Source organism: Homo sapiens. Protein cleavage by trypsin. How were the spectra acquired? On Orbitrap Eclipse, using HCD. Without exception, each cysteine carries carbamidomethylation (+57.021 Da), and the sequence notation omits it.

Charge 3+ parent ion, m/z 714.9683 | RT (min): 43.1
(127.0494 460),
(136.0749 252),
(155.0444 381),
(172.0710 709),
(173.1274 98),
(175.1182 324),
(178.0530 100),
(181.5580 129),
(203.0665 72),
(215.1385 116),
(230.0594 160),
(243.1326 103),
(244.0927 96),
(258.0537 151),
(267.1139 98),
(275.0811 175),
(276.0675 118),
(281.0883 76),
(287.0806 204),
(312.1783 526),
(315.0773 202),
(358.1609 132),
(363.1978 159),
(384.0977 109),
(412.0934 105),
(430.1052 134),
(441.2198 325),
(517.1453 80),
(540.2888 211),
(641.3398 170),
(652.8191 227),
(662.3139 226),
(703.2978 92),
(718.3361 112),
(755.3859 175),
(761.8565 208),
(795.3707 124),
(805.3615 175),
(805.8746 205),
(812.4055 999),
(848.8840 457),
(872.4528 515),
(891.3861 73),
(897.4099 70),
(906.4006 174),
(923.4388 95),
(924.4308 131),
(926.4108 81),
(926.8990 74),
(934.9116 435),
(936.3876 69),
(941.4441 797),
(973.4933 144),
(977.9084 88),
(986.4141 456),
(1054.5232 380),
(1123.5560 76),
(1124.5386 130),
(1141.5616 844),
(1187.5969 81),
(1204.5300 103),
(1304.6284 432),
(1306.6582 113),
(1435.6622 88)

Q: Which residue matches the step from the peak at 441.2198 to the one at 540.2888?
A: The residue matching the gap of 99.0690 is valine (V), residue mass 99.0684.

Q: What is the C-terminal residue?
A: Arginine (R).

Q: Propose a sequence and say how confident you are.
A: NCGDSSSMYSLEGNTVEHR
Match confidence: very high, 99%
Lower-ranked matches: none in contention

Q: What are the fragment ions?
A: imm(Y) at 136.0749, internal GN at 172.0710, y1 at 175.1182, internal DS at 203.0665, internal LE-CO at 215.1385, internal LE at 243.1326, b2-NH3 at 258.0537, b2 at 275.0811, y2 at 312.1783, b3-NH3 at 315.0773, b4-NH3 at 430.1052, y3 at 441.2198, y4 at 540.2888, y5 at 641.3398, y11²⁺ at 652.8191, y12²⁺ at 718.3361, y6 at 755.3859, y13²⁺ at 761.8565, y7-NH3 at 795.3707, y14²⁺ at 805.3615, y7 at 812.4055, y15²⁺ at 848.8840, y16²⁺ at 906.4006, y8-H2O at 923.4388, y8-NH3 at 924.4308, y17-NH3²⁺ at 926.4108, y17²⁺ at 934.9116, y8 at 941.4441, y9 at 1054.5232, y10-H2O at 1123.5560, y10-NH3 at 1124.5386, y10 at 1141.5616, y11 at 1304.6284, y12 at 1435.6622

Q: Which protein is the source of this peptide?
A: Mucin-5AC (MUC5AC, P98088), residues 5560 to 5578.

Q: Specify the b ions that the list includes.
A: b2.

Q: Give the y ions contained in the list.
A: y1, y2, y3, y4, y5, y6, y7, y8, y9, y10, y11, y12, y13, y14, y15, y16 and y17.

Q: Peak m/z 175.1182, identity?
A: Ion: y1. m/z: 175.1182. Corresponds to the last residue (R), charge 1+.